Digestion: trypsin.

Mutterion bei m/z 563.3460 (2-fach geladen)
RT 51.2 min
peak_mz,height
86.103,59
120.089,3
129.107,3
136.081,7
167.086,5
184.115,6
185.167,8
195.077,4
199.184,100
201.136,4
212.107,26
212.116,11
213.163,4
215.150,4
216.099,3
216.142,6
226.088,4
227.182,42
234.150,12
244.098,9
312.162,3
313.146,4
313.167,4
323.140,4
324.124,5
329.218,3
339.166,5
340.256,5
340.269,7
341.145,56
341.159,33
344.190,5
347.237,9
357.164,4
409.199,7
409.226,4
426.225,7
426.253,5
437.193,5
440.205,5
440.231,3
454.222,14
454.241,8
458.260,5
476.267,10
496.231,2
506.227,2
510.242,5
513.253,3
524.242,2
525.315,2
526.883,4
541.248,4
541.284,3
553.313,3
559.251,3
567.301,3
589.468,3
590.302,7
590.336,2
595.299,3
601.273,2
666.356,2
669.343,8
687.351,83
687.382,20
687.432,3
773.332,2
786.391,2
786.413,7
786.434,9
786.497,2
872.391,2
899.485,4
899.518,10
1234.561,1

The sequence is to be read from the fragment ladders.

The precursor at m/z 563.3460, charge 2+, has a neutral mass of 1124.677 Da.

y ions: C-terminus first, starting mass water plus a proton (19.018):
y2 234.150: +215.132 = possibly K + S
y3 347.237: +113.087 = L/I
y4 476.267: +129.030 = E
y5 590.302: +114.035 = N
y7 786.434: +196.132 = possibly P + V
y8 899.518: +113.084 = L/I
MH+ exceeds the last y ion by 226.17, corresponding to a mass that would fit L/I + L/I

b ladder, starting at 1.007 for a proton, read from the N-terminus:
b2 227.182: +226.175 = a mass that would fit L/I + L/I
b3 340.256: +113.074 = L/I

These singly charged ions give only part of the sequence: [226.175]L[196.132]NEL[215.132]. Each L may be isoleucine.

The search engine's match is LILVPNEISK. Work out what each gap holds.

The gap of 226.175 is LI, calculated 226.168.
The gap of 196.132 is VP, calculated 196.121.
The gap of 215.132 is SK, calculated 215.127.
Calculated mass 1124.681 Da; observed 1124.677 Da.

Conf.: high
Ion assignments:
199.184 → a2
216.142 → y2-H2O
227.182 → b2
234.150 → y2
323.140 → internal-PNE-H2O
329.218 → y3-H2O
340.256 → b3
341.145 → internal-PNE
344.190 → y6++
347.237 → y3
458.260 → y4-H2O
476.267 → y4
590.302 → y5
669.343 → y6-H2O
687.382 → y6
786.434 → y7
899.518 → y8